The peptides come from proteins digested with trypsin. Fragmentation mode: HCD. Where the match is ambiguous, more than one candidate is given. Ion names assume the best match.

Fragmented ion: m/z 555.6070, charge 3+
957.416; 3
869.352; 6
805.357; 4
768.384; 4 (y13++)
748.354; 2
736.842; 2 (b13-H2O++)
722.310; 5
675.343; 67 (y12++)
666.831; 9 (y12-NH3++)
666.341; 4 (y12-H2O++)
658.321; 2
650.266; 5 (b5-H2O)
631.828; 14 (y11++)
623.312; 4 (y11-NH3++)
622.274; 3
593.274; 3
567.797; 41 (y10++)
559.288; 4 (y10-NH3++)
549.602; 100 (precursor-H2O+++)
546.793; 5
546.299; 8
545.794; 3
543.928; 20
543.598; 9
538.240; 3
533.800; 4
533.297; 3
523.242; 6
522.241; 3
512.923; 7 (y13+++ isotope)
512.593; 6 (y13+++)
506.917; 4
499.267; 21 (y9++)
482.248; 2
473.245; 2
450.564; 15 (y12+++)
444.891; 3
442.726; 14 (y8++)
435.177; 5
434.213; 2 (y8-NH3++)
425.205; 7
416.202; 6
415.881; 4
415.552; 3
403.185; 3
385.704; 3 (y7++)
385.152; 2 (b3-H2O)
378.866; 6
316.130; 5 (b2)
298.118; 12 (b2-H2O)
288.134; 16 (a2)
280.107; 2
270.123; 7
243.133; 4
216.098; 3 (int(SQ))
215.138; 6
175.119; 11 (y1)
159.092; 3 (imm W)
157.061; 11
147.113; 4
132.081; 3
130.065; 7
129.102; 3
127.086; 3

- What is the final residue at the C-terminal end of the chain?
  R (arginine).

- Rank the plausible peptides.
  EWSQHINGASHSRR (99%)